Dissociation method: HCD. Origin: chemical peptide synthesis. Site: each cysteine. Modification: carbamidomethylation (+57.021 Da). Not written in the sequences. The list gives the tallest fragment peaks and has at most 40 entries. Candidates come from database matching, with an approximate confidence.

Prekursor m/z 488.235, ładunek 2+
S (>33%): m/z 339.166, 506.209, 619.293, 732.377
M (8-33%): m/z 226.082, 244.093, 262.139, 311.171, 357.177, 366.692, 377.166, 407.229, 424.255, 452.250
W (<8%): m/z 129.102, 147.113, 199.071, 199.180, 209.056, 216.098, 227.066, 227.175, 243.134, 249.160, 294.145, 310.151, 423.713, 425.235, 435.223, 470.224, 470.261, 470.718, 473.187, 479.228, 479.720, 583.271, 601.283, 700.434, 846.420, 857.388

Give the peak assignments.
506.209: y4 | 619.293: y5 | 339.166: b3-18 | 732.377: y6 | 377.166: y3 | 262.139: y2 | 244.093: b2 | 226.082: b2-18 | 452.250: b4-18 | 357.177: b3 | 366.692: y6^2 | 147.113: y1 | 129.102: y1-18 | 846.420: y7 | 479.720: parent-17^2 | 227.066: b2-17 | 243.134: int LE | 479.228: parent-18^2 | 227.175: int LL | 216.098: a2 | 199.180: int LL-28 | 310.151: y5^2 | 601.283: y5-18 | 423.713: y7^2 | 473.187: int LEDD | 470.261: b4

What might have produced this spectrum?
#1 ENLLEDDK [almost certain, 99%]

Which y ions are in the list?
y1, y2, y3, y4, y5, y6 and y7.

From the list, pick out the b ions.
b2, b3 and b4.

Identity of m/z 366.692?
Peak at m/z 366.692, assigned y6^2: the last 6 residues (LLEDDK), charge 2+.